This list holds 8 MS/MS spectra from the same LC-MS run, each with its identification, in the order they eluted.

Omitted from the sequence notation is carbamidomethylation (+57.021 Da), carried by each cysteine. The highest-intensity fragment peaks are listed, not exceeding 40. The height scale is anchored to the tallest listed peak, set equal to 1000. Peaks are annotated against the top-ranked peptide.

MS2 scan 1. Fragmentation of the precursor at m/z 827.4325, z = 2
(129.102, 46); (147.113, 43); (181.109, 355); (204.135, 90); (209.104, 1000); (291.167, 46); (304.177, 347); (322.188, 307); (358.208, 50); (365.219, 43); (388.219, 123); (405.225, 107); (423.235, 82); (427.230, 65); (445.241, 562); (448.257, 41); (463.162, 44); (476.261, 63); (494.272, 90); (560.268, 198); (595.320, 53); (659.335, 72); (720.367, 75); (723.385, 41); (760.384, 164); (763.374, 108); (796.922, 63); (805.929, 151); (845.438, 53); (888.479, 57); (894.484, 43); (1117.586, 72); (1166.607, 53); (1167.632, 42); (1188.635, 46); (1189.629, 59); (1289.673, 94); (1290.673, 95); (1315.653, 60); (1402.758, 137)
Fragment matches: 129.102 = y_1-H2O+, 147.113 = y_1+, 181.109 = a_2+, 204.135 = y_2+, 209.104 = b_2+, 291.167 = y_3+, 304.177 = b_3-H2O+, 322.188 = b_3+, 388.219 = y_4+, 405.225 = b_4-H2O+, 423.235 = b_4+, 427.230 = y_5-H2O+, 445.241 = y_5+, 476.261 = b_5-H2O+, 494.272 = b_5+, 560.268 = y_6+, 595.320 = b_6+, 659.335 = y_7+, 723.385 = b_7+, 760.384 = y_8+, 894.484 = b_8+, 1315.653 = y_13-NH3+
Best hit: HAITATQK(+43.01)TVDGPSGK (0.99)
Mods: carbamylation on K8
Order not shown by the fragments: H1-A2

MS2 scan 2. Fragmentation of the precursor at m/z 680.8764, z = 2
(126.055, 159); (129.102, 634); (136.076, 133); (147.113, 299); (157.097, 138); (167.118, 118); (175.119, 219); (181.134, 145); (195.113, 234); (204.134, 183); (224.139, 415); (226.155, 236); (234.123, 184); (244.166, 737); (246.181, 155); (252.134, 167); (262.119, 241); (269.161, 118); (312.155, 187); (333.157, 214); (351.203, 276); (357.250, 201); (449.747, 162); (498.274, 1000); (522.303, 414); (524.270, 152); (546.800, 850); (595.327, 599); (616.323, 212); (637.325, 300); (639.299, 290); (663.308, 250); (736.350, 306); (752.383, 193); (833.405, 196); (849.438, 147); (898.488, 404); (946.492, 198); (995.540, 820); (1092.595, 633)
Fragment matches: 129.102 = y_1-H2O+, 147.113 = y_1+, 167.118 = int PP-CO, 195.113 = int PP, 226.155 = y_2-H2O+, 244.166 = y_2+, 252.134 = b_2-NH3+, 269.161 = b_2+, 357.250 = y_3+, 449.747 = y_8++, 498.274 = y_9++, 524.270 = int PPEVT, 546.800 = y_10++, 595.327 = y_11++, 639.299 = int PPEVTD, 898.488 = y_8+, 995.540 = y_9+, 1092.595 = y_10+
Best hit: (+43.01)-KPPPPEVTDLPK (0.95)
Mods: carbamylation on the N-terminus
Order not shown by the fragments: P5-D9

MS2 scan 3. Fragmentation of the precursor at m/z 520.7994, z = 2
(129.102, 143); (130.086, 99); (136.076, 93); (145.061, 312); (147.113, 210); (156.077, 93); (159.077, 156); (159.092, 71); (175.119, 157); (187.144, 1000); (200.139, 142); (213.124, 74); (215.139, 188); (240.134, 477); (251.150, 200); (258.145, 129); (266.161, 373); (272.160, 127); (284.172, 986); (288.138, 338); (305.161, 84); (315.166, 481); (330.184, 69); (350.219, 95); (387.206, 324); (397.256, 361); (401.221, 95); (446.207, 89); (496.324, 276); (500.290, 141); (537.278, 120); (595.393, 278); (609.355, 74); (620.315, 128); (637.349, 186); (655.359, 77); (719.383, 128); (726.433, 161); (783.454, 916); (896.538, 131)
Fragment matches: 129.102 = y_1-H2O+, 130.086 = y_1-NH3+, 145.061 = b_1+, 147.113 = y_1+, 240.134 = b_2-H2O+, 251.150 = int IH, 258.145 = b_2+, 266.161 = y_2-H2O+, 284.172 = y_2+, 288.138 = int GMV, 315.166 = b_3+, 330.184 = int MVV, 350.219 = int VIH, 387.206 = int GMVV, 397.256 = y_3+, 401.221 = int IGMV, 446.207 = b_4+, 496.324 = y_4+, 595.393 = y_5+, 726.433 = y_6+, 783.454 = y_7+, 896.538 = y_8+
Best hit: (+43.01)-TIGMVVIHK (0.99)
Mods: carbamylation on the N-terminus
Order not shown by the fragments: none

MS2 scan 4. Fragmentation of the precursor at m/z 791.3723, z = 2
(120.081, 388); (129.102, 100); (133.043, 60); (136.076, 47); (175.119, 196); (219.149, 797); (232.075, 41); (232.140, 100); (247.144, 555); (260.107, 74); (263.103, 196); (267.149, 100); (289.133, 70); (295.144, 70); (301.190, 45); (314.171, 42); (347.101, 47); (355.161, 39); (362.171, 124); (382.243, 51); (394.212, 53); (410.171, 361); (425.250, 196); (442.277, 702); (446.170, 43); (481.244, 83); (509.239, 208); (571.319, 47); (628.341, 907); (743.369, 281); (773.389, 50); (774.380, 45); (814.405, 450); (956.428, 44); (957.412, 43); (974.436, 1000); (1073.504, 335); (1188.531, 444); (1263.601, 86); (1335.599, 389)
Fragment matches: 120.081 = imm. F, 133.043 = imm. C(cam), 175.119 = y_1+, 219.149 = a_2+, 232.075 = int CA, 232.140 = y_2+, 247.144 = b_2+, 260.107 = int VC, 263.103 = int FD, 267.149 = int FF-CO, 295.144 = int FF, 347.101 = int CAD, 362.171 = int FDV, 394.212 = b_3+, 410.171 = int FFD, 425.250 = y_4-NH3+, 442.277 = y_4+, 446.170 = int DVCA, 481.244 = a_4+, 509.239 = b_4+, 571.319 = y_5+, 628.341 = y_6+, 743.369 = y_7+, 814.405 = y_8+, 956.428 = y_9-H2O+, 957.412 = y_9-NH3+, 974.436 = y_9+, 1073.504 = y_10+, 1188.531 = y_11+, 1335.599 = y_12+
Best hit: VFFDVCADGEPLGR (0.99)
Mods: only the fixed ones
Order not shown by the fragments: V1-F2, P11-L12

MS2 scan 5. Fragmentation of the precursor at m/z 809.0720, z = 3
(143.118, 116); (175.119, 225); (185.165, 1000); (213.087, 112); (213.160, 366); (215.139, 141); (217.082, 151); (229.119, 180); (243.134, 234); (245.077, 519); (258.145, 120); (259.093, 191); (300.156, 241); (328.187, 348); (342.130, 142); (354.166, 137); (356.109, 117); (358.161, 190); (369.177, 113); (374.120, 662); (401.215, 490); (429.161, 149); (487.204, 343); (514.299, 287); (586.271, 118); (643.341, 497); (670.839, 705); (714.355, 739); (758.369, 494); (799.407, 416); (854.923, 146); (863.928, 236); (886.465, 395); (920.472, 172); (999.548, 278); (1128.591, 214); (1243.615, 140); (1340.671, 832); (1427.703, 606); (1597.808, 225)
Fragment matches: 175.119 = y_1+, 185.165 = a_2+, 213.087 = int PD, 213.160 = b_2+, 215.139 = int EL-CO, 217.082 = int DE-CO, 229.119 = int LD, 243.134 = int EL, 245.077 = int DE, 258.145 = int GIS, 259.093 = int EE, 300.156 = int LEG, 328.187 = b_3+, 342.130 = int PDE, 356.109 = int DEE-H2O, 358.161 = int LDE, 374.120 = int DEE, 401.215 = y_3+, 429.161 = int SPDE, 487.204 = int LDEE, 514.299 = y_4+, 586.271 = b_5+, 643.341 = y_5+, 670.839 = y_11++, 714.355 = y_12++, 758.369 = y_6+, 799.407 = y_14++, 854.923 = y_15-H2O++, 863.928 = y_15++, 886.465 = y_7+, 920.472 = y_16++, 999.548 = y_8+, 1128.591 = y_9+, 1243.615 = y_10+, 1340.671 = y_11+, 1427.703 = y_12+, 1597.808 = y_14+
Best hit: VLDEELEGISPDELKDELPER (0.99)
Mods: none
Order not shown by the fragments: V1-L2, G8-I9, P19-E20

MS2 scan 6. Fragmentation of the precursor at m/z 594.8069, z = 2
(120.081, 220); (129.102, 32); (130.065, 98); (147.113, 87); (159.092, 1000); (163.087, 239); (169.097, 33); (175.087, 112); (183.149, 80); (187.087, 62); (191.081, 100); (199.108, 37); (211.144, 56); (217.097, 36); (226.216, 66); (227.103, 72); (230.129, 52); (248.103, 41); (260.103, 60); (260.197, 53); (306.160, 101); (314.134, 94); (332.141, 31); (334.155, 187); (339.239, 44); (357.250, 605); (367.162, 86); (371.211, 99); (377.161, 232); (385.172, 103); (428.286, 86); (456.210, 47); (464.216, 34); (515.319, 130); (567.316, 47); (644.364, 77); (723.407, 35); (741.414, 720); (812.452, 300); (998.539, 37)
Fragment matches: 120.081 = imm. F, 129.102 = y_1-H2O+, 147.113 = y_1+, 159.092 = imm. W, 163.087 = a_1+, 169.097 = int AP, 183.149 = int PL-CO, 191.081 = b_1+, 199.108 = int PE-CO, 211.144 = int PL, 227.103 = int PE, 260.197 = y_2+, 314.134 = int PES, 339.239 = y_3-H2O+, 357.250 = y_3+, 371.211 = y_7++, 377.161 = b_2+, 385.172 = int APES, 428.286 = y_4+, 515.319 = y_5+, 644.364 = y_6+, 723.407 = y_7-H2O+, 741.414 = y_7+, 812.452 = y_8+, 998.539 = y_9+
Best hit: (+43.01)-FWAPESAPLK (0.99)
Mods: carbamylation on the N-terminus
Order not shown by the fragments: none

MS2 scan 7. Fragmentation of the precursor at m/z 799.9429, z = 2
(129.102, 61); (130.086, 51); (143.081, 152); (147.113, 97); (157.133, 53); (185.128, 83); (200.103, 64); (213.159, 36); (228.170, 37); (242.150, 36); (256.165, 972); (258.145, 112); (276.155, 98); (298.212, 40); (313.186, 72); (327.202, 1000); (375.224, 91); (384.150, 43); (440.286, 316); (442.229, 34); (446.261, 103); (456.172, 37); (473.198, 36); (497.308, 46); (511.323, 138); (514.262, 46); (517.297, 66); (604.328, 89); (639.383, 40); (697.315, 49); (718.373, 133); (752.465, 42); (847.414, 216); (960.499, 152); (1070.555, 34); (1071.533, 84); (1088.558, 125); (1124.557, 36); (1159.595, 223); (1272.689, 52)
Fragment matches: 129.102 = y_1-H2O+, 130.086 = y_1-NH3+, 143.081 = b_1+, 147.113 = y_1+, 157.133 = int LA-CO, 185.128 = int LA, 200.103 = int AQ, 228.170 = a_2+, 242.150 = int QI, 256.165 = b_2+, 258.145 = y_2-H2O+, 276.155 = y_2+, 298.212 = int LAL, 313.186 = int LAQ, 327.202 = b_3+, 375.224 = y_3+, 440.286 = b_4+, 442.229 = int AQIE, 446.261 = y_4+, 511.323 = b_5+, 517.297 = y_5+, 604.328 = y_6+, 639.383 = b_6+, 718.373 = y_7+, 752.465 = b_7+, 847.414 = y_8+, 960.499 = y_9+, 1070.555 = y_10-H2O+, 1071.533 = y_10-NH3+, 1088.558 = y_10+, 1159.595 = y_11+, 1272.689 = y_12+
Best hit: (+43.01)-VLALAQIENSAAVEK (0.99)
Mods: carbamylation on the N-terminus
Order not shown by the fragments: none

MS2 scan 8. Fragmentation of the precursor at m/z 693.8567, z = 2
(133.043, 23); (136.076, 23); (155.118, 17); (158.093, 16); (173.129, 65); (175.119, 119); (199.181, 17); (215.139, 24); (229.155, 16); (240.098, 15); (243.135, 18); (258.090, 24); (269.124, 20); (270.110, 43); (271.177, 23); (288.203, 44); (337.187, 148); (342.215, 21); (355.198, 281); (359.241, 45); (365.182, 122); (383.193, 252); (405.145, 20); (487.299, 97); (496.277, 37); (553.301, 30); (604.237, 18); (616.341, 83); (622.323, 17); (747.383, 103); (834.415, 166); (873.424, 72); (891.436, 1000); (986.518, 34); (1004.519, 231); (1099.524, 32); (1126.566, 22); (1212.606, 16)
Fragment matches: 158.093 = y_1-NH3+, 175.119 = y_1+, 270.110 = b_3+, 271.177 = y_2-NH3+, 288.203 = y_2+, 342.215 = y_3-NH3+, 355.198 = a_4+, 359.241 = y_3+, 365.182 = b_4-H2O+, 383.193 = b_4+, 405.145 = int GSME, 487.299 = y_4+, 496.277 = b_5+, 553.301 = b_6+, 616.341 = y_5+, 622.323 = b_7-H2O+, 747.383 = y_6+, 834.415 = y_7+, 873.424 = y_8-H2O+, 891.436 = y_8+, 986.518 = y_9-H2O+, 1004.519 = y_9+
Best hit: (-17.03)-QASLLGSMEQALR (0.99)
Mods: cyclisation to pyroglutamate on the N-terminus
Order not shown by the fragments: Q1-S3

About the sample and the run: The sample was sourced from Homo sapiens. Fragmented by HCD.